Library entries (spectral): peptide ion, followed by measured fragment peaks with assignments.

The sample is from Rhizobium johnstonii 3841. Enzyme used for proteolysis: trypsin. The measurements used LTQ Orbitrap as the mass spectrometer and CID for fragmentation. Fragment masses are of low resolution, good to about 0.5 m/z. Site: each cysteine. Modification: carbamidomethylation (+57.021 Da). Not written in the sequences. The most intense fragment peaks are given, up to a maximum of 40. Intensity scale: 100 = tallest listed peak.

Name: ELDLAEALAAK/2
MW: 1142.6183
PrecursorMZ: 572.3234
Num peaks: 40
270.74 17
273.33 22
289.18 14 y3
318.34 45
319.37 14
322.23 34
326.96 22
362.22 16
373.44 13
467.29 16
470.59 22
473.46 65 y5
513.02 15
518.70 20
524.25 33
526.24 30
530.33 30
532.38 13
540.98 39
542.21 15
554.41 18
555.19 25
556.70 23
562.81 56
563.72 100 prec-H2O 2+
602.45 41 y6
603.51 45
611.38 18
618.53 18
624.45 17
658.65 14
673.46 77 y7
786.08 13
817.50 25
835.32 18
837.00 20
908.33 17
1005.12 18
1014.69 18 y10
1119.82 18
Est. probability: 0.90